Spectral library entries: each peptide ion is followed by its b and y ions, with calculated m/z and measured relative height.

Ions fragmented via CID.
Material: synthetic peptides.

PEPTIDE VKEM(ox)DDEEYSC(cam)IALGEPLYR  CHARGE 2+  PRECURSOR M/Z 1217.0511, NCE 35
• 338.182 : 3 "y2"
• 357.213 : 11 "b3"
• 451.266 : 9 "y3"
• 504.249 : 12 "b4"
• 548.319 : 838 "y4"
• 619.276 : 119 "b5"
• 621.745 : 3 "b10^2"
• 677.362 : 97 "y5"
• 721.361 : 2 "y12^2"
• 734.303 : 1000 "b6"
• 734.383 : 1000 "y6"
• 758.303 : 5 "b12^2"
• 847.467 : 552 "y7"
• 850.363 : 1 "b14^2"
• 850.403 : 1 "y14^2"
• 863.345 : 42 "b7"
• 878.874 : 4 "b15^2"
• 918.504 : 844 "y8"
• 943.395 : 2 "b16^2"
• 992.388 : 119 "b8"
• 1031.588 : 204 "y9"
• 1038.948 : 5 "y17^2"
• 1048.464 : 12 "b18^2"
• 1155.451 : 169 "b9"
• 1191.619 : 255 "y10"
• 1242.483 : 43 "b10"
• 1278.651 : 581 "y11"
• 1402.514 : 65 "b11"
• 1441.714 : 409 "y12"
• 1515.598 : 258 "b12"
• 1570.757 : 227 "y13"
• 1586.635 : 206 "b13"
• 1699.719 : 651 "b14"
• 1699.800 : 651 "y14"
• 1756.740 : 51 "b15"
• 1814.827 : 283 "y15"
• 1885.783 : 304 "b16"
• 1929.854 : 49 "y16"
• 1982.836 : 3 "b17"

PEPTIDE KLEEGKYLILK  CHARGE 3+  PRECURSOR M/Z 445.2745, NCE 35
• 147.113 : 66 "y1"
• 186.118 : 31 "b3^2"
• 187.144 : 4 "y3^2"
• 242.186 : 29 "b2"
• 260.197 : 59 "y2"
• 279.150 : 1 "b5^2"
• 325.218 : 112 "y5^2"
• 343.198 : 8 "b6^2"
• 371.229 : 38 "b3"
• 373.281 : 101 "y3"
• 389.265 : 16 "y6^2"
• 417.776 : 1000 "y7^2"
• 424.729 : 21 "b7^2"
• 481.271 : 31 "b8^2"
• 482.297 : 164 "y8^2"
• 486.365 : 129 "y4"
• 500.271 : 157 "b4"
• 537.813 : 135 "b9^2"
• 546.819 : 178 "y9^2"
• 557.293 : 31 "b5"
• 594.355 : 147 "b10^2"
• 603.361 : 620 "y10^2"
• 649.428 : 234 "y5"
• 685.388 : 54 "b6"
• 777.523 : 2 "y6"
• 834.545 : 16 "y7"
• 848.451 : 3 "b7"
• 961.535 : 7 "b8"
• 963.587 : 12 "y8"
• 1074.619 : 7 "b9"
• 1092.630 : 1 "y9"

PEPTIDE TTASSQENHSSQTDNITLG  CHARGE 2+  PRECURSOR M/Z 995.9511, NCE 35
• 290.171 : 6 "y3"
• 361.172 : 3 "b4"
• 403.255 : 13 "y4"
• 517.298 : 7 "y5"
• 576.262 : 4 "b6"
• 632.325 : 4 "y6"
• 705.305 : 12 "b7"
• 733.373 : 51 "y7"
• 737.806 : 7 "b14^2"
• 772.353 : 15 "y14^2"
• 794.827 : 91 "b15^2"
• 815.869 : 12 "y15^2"
• 819.348 : 39 "b8"
• 851.369 : 1000 "b16^2"
• 861.431 : 27 "y8"
• 894.903 : 35 "y17^2"
• 901.893 : 484 "b17^2"
• 945.427 : 32 "y18^2"
• 948.463 : 17 "y9"
• 956.407 : 27 "b9"
• 958.435 : 857 "b18^2"
• 1035.495 : 3 "y10"
• 1043.439 : 26 "b10"
• 1130.471 : 54 "b11"
• 1172.554 : 17 "y11"
• 1258.529 : 92 "b12"
• 1286.597 : 11 "y12"
• 1359.577 : 40 "b13"
• 1415.640 : 20 "y13"
• 1474.604 : 80 "b14"
• 1543.698 : 4 "y14"
• 1588.647 : 47 "b15"
• 1630.730 : 4 "y15"
• 1701.731 : 79 "b16"
• 1717.762 : 2 "y16"

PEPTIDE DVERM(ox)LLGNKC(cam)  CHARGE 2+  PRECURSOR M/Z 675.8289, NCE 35
• 215.103 : 13 "b2"
• 307.143 : 123 "y2"
• 324.145 : 4 "b5^2"
• 344.145 : 6 "b3"
• 352.692 : 1 "y6^2"
• 380.687 : 3 "b6^2"
• 421.186 : 90 "y3"
• 426.209 : 6 "y7^2"
• 437.229 : 9 "b7^2"
• 465.739 : 16 "b8^2"
• 478.208 : 278 "y4"
• 500.246 : 94 "b4"
• 504.260 : 154 "y8^2"
• 568.781 : 115 "y9^2"
• 586.808 : 269 "b10^2"
• 591.292 : 170 "y5"
• 618.315 : 587 "y10^2"
• 647.282 : 140 "b5"
• 704.376 : 46 "y6"
• 760.366 : 304 "b6"
• 851.411 : 47 "y7"
• 873.450 : 1000 "b7"
• 930.471 : 225 "b8"
• 1007.513 : 17 "y8"
• 1044.514 : 438 "b9"
• 1136.555 : 13 "y9"
• 1172.609 : 247 "b10"

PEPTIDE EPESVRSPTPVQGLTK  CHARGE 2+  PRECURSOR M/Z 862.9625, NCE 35
• 248.160 : 6 "y2"
• 356.145 : 4 "b3"
• 361.245 : 4 "y3"
• 418.266 : 52 "y4"
• 422.250 : 2 "y8^2"
• 443.177 : 4 "b4"
• 492.243 : 4 "b9^2"
• 514.293 : 9 "y10^2"
• 542.246 : 8 "b5"
• 546.325 : 47 "y5"
• 590.304 : 16 "b11^2"
• 592.343 : 13 "y11^2"
• 641.878 : 15 "y12^2"
• 645.393 : 33 "y6"
• 654.333 : 11 "b12^2"
• 682.844 : 20 "b13^2"
• 685.394 : 146 "y13^2"
• 698.347 : 40 "b6"
• 739.386 : 29 "b14^2"
• 742.446 : 171 "y7"
• 749.915 : 84 "y14^2"
• 785.379 : 39 "b7"
• 789.910 : 93 "b15^2"
• 798.441 : 1000 "y15^2"
• 843.493 : 13 "y8"
• 882.432 : 3 "b8"
• 940.546 : 45 "y9"
• 983.479 : 91 "b9"
• 1027.578 : 58 "y10"
• 1080.532 : 7 "b10"
• 1179.600 : 69 "b11"
• 1183.679 : 45 "y11"
• 1282.748 : 11 "y12"
• 1307.659 : 55 "b12"
• 1364.680 : 22 "b13"
• 1369.780 : 23 "y13"
• 1477.765 : 65 "b14"
• 1498.822 : 7 "y14"
• 1578.812 : 33 "b15"
• 1595.875 : 3 "y15"

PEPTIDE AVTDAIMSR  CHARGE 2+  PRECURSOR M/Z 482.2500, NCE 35
• 171.113 : 176 "b2"
• 175.119 : 27 "y1"
• 253.641 : 1 "y4^2"
• 262.151 : 168 "y2"
• 272.160 : 71 "b3"
• 289.160 : 2 "y5^2"
• 346.673 : 2 "y6^2"
• 387.187 : 60 "b4"
• 393.191 : 374 "y3"
• 397.197 : 231 "y7^2"
• 446.731 : 26 "y8^2"
• 458.225 : 183 "b5"
• 506.276 : 291 "y4"
• 571.309 : 245 "b6"
• 577.313 : 124 "y5"
• 692.340 : 177 "y6"
• 702.349 : 128 "b7"
• 789.381 : 38 "b8"
• 793.387 : 1000 "y7"
• 892.456 : 2 "y8"

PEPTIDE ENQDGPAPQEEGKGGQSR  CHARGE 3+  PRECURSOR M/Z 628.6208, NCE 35
• 224.119 : 1 "y4^2"
• 244.093 : 26 "b2"
• 262.151 : 6 "y2"
• 316.677 : 6 "y6^2"
• 345.188 : 43 "y7^2"
• 372.151 : 12 "b3"
• 390.210 : 4 "y3"
• 409.709 : 28 "y8^2"
• 447.231 : 18 "y4"
• 474.231 : 71 "y9^2"
• 487.178 : 32 "b4"
• 504.252 : 50 "y5"
• 544.200 : 25 "b5"
• 586.786 : 1000 "y11^2"
• 622.305 : 48 "y12^2"
• 632.347 : 3 "y6"
• 641.253 : 3 "b6"
• 670.831 : 702 "y13^2"
• 689.369 : 8 "y7"
• 699.342 : 780 "y14^2"
• 712.290 : 21 "b7"
• 719.316 : 3 "b14^2"
• 747.826 : 67 "b15^2"
• 756.856 : 489 "y15^2"
• 809.342 : 1 "b8"
• 818.411 : 3 "y8"
• 820.885 : 109 "y16^2"
• 855.372 : 3 "b17^2"
• 937.401 : 2 "b9"
• 947.454 : 3 "y9"
• 1066.444 : 1 "b10"
• 1075.513 : 1 "y10"
• 1172.565 : 1 "y11"
• 1195.486 : 1 "b11"
• 1252.508 : 1 "b12"

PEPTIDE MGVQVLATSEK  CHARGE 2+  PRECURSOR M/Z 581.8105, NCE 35
• 189.069 : 96 "b2"
• 268.140 : 1 "y5^2"
• 276.155 : 17 "y2"
• 288.138 : 242 "b3"
• 363.187 : 192 "y3"
• 374.216 : 1 "y7^2"
• 416.196 : 191 "b4"
• 438.245 : 48 "y8^2"
• 464.235 : 342 "y4"
• 487.779 : 231 "y9^2"
• 515.265 : 325 "b5"
• 516.290 : 73 "y10^2"
• 535.272 : 521 "y5"
• 628.349 : 228 "b6"
• 648.356 : 1000 "y6"
• 699.386 : 151 "b7"
• 747.425 : 772 "y7"
• 800.433 : 85 "b8"
• 875.483 : 765 "y8"
• 887.466 : 21 "b9"
• 974.552 : 84 "y9"
• 1016.508 : 29 "b10"
• 1031.573 : 229 "y10"